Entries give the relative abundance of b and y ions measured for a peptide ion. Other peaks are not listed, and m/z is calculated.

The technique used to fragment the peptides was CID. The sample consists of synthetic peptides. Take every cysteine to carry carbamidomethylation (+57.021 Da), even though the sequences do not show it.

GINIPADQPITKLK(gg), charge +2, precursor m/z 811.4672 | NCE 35
261.156 70 y1
285.156 190 b3
374.240 70 y2
398.240 130 b4
495.293 10 b5
502.335 100 y3
566.330 10 b6
603.382 130 y4
612.851 400 y10++
669.393 100 y11++
681.357 80 b7
716.466 20 y5
726.414 60 y12++
782.956 40 y13++
813.519 30 y6
941.578 80 y7
1019.552 40 b10
1056.605 50 y8
1120.600 50 b11
1127.642 40 y9
1224.695 999 y10
1248.695 40 b12
1337.779 10 y11
1361.779 130 b13

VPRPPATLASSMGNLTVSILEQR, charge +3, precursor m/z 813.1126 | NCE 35
274.171 20 b5++
303.178 80 y2
416.756 20 b8++
422.748 20 y7++
432.220 370 y3
452.274 60 b9++
495.790 20 b10++
539.306 50 b11++
545.304 480 y4
547.335 40 b5
586.835 30 y10++
604.826 240 b12++
615.346 50 y11++
618.372 40 b6
633.337 130 b13++
658.388 220 y5
680.866 50 y12++
690.359 230 b14++
719.420 110 b7
724.382 130 y13++
745.420 969 y6
746.901 949 b15++
767.898 180 y14++
797.424 709 b16++
803.417 50 y15++
832.504 30 b8
844.489 390 y7
846.959 999 b17++
859.959 50 y16++
890.475 240 b18++
903.541 90 b9
945.536 659 y8
947.017 599 b19++
990.573 40 b10
994.528 200 y19++
1003.559 889 b20++
1043.054 20 y20++
1058.620 150 y9
1068.080 230 b21++
1077.605 40 b11
1121.105 20 y21++
1132.109 130 b22++
1172.663 90 y10
1208.646 30 b12
1229.685 130 y11
1265.667 50 b13
1360.725 50 y12
1379.710 20 b14
1447.757 10 y13
1534.789 20 y14

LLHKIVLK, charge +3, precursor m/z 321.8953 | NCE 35
147.113 50 y1
227.175 300 b2
236.678 50 y4++
246.668 70 b4++
260.197 60 y2
300.726 90 y5++
303.210 130 b5++
352.745 50 b6++
359.265 130 y3
364.234 40 b3
369.255 999 y6++
409.287 120 b7++
425.797 490 y7++
472.349 60 y4
492.329 40 b4
600.444 40 y5

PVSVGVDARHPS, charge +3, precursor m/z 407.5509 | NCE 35
170.584 20 y3++
197.128 110 b2
203.103 290 y2
284.160 729 b3
340.162 20 y3
341.667 20 y6++
383.229 20 b4
391.201 10 y7++
419.712 100 y8++
440.250 20 b5
441.246 30 b9++
469.246 60 y9++
496.263 140 y4
509.775 400 b10++
512.762 999 y10++
539.319 20 b6
558.301 10 b11++
562.296 330 y11++
567.300 70 y5
654.346 220 b7
682.327 40 y6
838.417 30 y8
881.484 20 b9

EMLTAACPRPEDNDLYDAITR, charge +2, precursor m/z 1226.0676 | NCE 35
460.288 490 y4
546.259 10 b5
575.315 20 y5
738.378 30 y6
777.327 20 b7
837.908 100 y14++
851.462 729 y7
917.923 40 y15++
953.442 40 y16++
966.489 60 y8
988.960 30 y17++
1030.481 100 b9
1039.484 30 y18++
1080.532 999 y9
1096.026 30 y19++
1127.534 40 b10
1139.012 30 b20++
1161.546 390 y20++
1195.559 350 y10
1256.576 230 b11
1371.603 879 b12
1421.654 230 y12
1485.646 40 b13
1600.673 679 b14
1674.808 10 y14
1713.757 30 b15
1876.820 20 b16
1991.847 709 b17

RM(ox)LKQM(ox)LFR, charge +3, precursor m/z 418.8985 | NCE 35
322.187 666 y2
435.271 999 y3
545.323 999 b4
582.307 666 y4

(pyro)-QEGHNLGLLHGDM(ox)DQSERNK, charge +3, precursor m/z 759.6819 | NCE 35
261.156 10 y2
381.199 50 y6++
417.257 140 y3
435.162 300 b4
438.712 10 y7++
512.230 310 y8++
541.773 200 b10++
546.299 60 y4
549.205 589 b5
570.283 120 b11++
598.254 400 y10++
627.797 370 b12++
633.331 260 y5
662.289 569 b6
666.784 519 y11++
701.314 100 b13++
719.311 250 b7
723.326 270 y12++
761.390 60 y6
779.868 50 y13++
808.378 999 y14++
822.857 110 b15++
832.395 529 b8
864.920 529 y15++
866.373 80 b16++
876.417 110 y7
921.942 869 y16++
930.894 110 b17++
945.479 430 b9
990.471 10 y17++
1008.945 50 b18++
1018.982 40 y18++
1023.452 200 y8
1065.967 70 b19++
1082.538 210 b10
1083.503 80 y19++
1138.479 40 y9
1139.559 30 b11
1195.501 210 y10
1254.586 120 b12
1332.560 20 y11
1516.649 30 b14

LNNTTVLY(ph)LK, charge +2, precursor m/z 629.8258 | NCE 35
228.134 270 b2
260.197 180 y2
342.177 130 b3
358.193 30 y5++
408.717 30 y6++
443.225 200 b4
459.241 10 y7++
503.227 789 y3
516.262 90 y8++
544.273 220 b5
573.284 230 y9++
616.311 949 y4
643.341 80 b6
715.379 689 y5
756.425 90 b7
816.427 999 y6
917.474 490 y7
999.455 170 b8
1031.517 779 y8
1112.539 80 b9
1145.560 60 y9

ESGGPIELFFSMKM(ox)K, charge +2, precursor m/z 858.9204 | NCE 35
294.148 160 y2
422.243 160 y3
524.272 160 y8++
541.262 160 b6
553.284 240 y4
640.316 599 y5
670.304 160 b7
693.862 759 y11++
712.350 80 b13++
722.372 360 y12++
750.883 919 y13++
783.388 320 b8
785.868 200 b14++
787.384 919 y6
794.399 959 y14++
930.457 160 b9
934.453 999 y7
1047.537 999 y8
1077.525 200 b10
1164.557 160 b11
1176.579 959 y9
1289.663 80 y10
1295.598 80 b12
1386.716 160 y11
1423.693 120 b13
1570.728 120 b14

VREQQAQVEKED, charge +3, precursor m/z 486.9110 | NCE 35
256.177 50 b2
257.143 40 b4++
263.087 20 y2
310.150 140 y5++
321.172 230 b5++
356.690 929 b6++
374.180 200 y6++
385.219 30 b3
391.182 120 y3
409.698 280 y7++
420.720 999 b7++
470.254 779 b8++
473.727 40 y8++
513.278 110 b4
520.225 659 y4
534.775 170 b9++
537.757 30 y9++
598.823 90 b10++
602.278 50 y10++
619.293 839 y5
641.337 170 b5
663.344 759 b11++
680.329 10 y11++
712.374 160 b6
747.352 549 y6
818.389 100 y7
840.432 110 b7

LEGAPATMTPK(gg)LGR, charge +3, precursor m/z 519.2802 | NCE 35
173.116 10 y3++
232.140 20 y2
243.134 200 b2
300.155 20 b3
342.711 180 y5++
345.224 20 y3
371.193 110 b4
393.235 80 y6++
458.755 30 y7++
468.245 20 b5
509.279 30 y8++
544.798 10 y9++
587.362 10 y4
593.324 380 y10++
606.308 20 b11++
640.330 100 b7
657.353 999 y12++
662.850 10 b12++
684.415 150 y5
691.361 10 b13++
721.875 190 y13++
771.371 40 b8
785.463 40 y6
872.418 20 b9
916.503 10 y7

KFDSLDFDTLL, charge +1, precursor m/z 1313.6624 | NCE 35
591.314 60 b5
706.341 250 b6
853.409 150 b7
923.472 30 y8
968.436 460 b8
1069.484 190 b9
1182.568 999 b10
1185.567 20 y10

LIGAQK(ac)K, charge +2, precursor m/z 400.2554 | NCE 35
227.175 250 b2
284.197 10 b3
343.713 30 y6++
355.234 20 b4
445.277 30 y3
516.314 30 y4
573.336 999 y5
653.398 10 b6
686.420 20 y6